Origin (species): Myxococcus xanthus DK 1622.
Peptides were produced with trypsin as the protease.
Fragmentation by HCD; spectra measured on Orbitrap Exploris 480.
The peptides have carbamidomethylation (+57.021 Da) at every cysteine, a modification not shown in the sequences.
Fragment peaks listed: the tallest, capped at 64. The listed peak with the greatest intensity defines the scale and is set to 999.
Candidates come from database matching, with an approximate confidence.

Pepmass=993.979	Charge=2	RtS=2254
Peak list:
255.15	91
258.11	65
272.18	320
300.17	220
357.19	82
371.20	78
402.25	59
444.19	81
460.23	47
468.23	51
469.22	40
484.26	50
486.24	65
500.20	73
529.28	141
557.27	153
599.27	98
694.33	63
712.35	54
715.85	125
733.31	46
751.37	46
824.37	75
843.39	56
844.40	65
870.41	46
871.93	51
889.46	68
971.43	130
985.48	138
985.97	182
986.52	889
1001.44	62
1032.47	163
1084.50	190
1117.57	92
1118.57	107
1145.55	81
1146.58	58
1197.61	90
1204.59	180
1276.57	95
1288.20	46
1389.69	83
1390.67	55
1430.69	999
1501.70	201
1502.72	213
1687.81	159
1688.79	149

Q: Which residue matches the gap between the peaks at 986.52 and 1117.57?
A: Spacing 131.05 -> methionine (M), residue mass 131.04.

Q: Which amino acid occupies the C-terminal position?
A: The residue is arginine (R).

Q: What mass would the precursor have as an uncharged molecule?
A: It comes to 1985.943 Da, via (m/z − 1.00728) × 2.

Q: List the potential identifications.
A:
- WLGEAPESMPGPWFGGIR (firm, 99%)

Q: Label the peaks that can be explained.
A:
internal GEA	258.11
a2	272.18
b2	300.17
b3	357.19
internal LGEA	371.20
y4	402.25
b4-H2O	468.23
b4	486.24
a5	529.28
b5	557.27
y13^2+	715.85
y14^2+	751.37
y16^2+	844.40
b8	870.41
y8	889.46
prec-NH3^2+	985.48
y9	986.52
b9	1001.44
y10	1117.57
y10 M+1	1118.57
y11	1204.59
y13	1430.69
y14	1501.70
y16	1687.81